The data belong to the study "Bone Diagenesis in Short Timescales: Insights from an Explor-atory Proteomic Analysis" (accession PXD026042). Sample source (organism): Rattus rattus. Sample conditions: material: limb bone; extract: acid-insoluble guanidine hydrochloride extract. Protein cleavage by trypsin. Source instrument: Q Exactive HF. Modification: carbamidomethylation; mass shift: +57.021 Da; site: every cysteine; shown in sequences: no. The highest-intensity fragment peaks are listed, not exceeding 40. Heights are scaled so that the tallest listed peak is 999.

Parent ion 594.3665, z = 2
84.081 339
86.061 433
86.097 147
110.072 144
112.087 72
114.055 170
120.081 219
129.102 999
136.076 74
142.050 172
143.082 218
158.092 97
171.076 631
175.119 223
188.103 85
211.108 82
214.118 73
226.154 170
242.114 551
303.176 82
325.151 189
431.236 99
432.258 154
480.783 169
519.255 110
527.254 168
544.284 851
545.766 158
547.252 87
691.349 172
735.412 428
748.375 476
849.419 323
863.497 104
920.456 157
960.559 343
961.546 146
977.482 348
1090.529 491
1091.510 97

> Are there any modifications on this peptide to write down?
None to report.

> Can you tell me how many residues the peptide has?
Its length is 11 residues.

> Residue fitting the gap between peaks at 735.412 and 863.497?
The difference is 128.085, which corresponds to lysine (K), residue mass 128.095.

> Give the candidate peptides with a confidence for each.
KVPKGVFSGLR
Assignment confidence: 99%

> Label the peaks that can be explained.
175.119 = y1, 432.258 = y4, 735.412 = y7, 863.497 = y8, 960.559 = y9, 480.783 = y9²⁺, 158.092 = y1-NH3, 84.081 = imm K-NH3, 86.097 = imm L/I, 112.087 = imm R-NH3, 120.081 = imm F

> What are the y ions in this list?
y1, y4, y7, y8 and y9.

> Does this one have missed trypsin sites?
Count: 2. Location: after K1 and K4.

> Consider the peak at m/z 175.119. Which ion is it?
At m/z 175.119: y1, corresponding to the last residue (R), charge 1+.